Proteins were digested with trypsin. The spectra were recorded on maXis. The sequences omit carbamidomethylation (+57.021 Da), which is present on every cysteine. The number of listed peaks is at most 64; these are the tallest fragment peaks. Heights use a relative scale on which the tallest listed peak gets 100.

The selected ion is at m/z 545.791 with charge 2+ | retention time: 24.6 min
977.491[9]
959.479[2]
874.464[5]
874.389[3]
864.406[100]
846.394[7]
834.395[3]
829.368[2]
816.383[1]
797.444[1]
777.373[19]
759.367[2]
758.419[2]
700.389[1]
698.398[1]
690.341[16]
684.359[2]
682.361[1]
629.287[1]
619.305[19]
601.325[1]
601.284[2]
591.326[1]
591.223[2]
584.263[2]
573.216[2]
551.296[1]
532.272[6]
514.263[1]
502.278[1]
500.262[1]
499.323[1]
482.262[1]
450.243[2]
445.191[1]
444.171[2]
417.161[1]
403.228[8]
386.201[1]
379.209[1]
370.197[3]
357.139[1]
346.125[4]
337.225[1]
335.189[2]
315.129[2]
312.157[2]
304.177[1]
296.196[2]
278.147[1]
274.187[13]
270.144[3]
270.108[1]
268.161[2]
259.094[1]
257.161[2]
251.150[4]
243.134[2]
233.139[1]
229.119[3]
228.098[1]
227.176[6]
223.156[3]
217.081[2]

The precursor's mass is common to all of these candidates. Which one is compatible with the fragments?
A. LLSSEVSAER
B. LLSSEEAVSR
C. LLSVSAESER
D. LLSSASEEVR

(D)
Matching b and y ions: 5 for A, 5 for B, 5 for C and 9 for D.

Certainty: 99%
Ion assignments: 274.187: y2+ | 403.228: y3+ | 532.272: y4+ | 619.305: y5+ | 690.341: y6+ | 777.373: y7+ | 864.406: y8+ | 977.491: y9+ | 227.176: b2+ | 257.161: y2-NH3+ | 386.201: y3-NH3+ | 514.263: y4-H2O+ | 759.367: y7-H2O+ | 846.394: y8-H2O+ | 959.479: y9-H2O+ | 296.196: b3-H2O+ | 217.081: internal SE | 229.119: internal EV | 259.094: internal EE | 346.125: internal SEE | 417.161: internal ASEE | 445.191: internal SEEV
Probable co-eluting peptide: HIHLAQHLTTFTSK [z=3] - 251.150: b2+ | 482.262: y4+ | 684.359: y6+ | 700.389: b6+ | 797.444: y7+